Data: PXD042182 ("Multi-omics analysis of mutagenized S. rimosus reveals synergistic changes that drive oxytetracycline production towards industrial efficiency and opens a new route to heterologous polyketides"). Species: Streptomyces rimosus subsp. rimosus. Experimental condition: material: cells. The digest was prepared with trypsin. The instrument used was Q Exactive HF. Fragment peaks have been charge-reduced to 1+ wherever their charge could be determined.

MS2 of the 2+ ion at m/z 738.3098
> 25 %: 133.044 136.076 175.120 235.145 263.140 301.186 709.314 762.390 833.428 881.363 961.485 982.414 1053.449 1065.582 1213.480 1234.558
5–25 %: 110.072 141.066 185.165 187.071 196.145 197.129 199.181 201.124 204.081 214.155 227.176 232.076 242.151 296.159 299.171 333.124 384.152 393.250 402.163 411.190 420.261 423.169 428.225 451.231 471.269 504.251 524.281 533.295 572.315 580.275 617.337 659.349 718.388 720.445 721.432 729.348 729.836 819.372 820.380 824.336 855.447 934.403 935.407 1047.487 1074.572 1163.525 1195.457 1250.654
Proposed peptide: YVC(cam)ATGDEEFER
Confidence: near certain
PTMs: carbamidomethylation on C3 | Error: +1.1 ppm | Matched intensity: 48% | Cleavages seen: 9 of 11 | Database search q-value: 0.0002 | Protein: Alpha,alpha-trehalose phosphorylase (treP1, A0ABY3Z342) | Location: 442-453 | Species: Streptomyces rimosus
Fragment matches:
- C(cam) immonium, 133.044
- Y immonium, 136.076
- y_1+, 175.120
- internal C(cam)A-CO, 204.081
- internal C(cam)A, 232.076
- a_2+, 235.145
- b_2+, 263.140
- internal C(cam)AT, 333.124
- b_3+, 423.169
- y_3+, 451.231
- y_4+, 580.275
- y_5+, 709.314
- y_6+, 824.336
- y_7+, 881.363
- y_8+, 982.414
- y_9+, 1053.449
- y_10-H2O+, 1195.457
- y_10+, 1213.480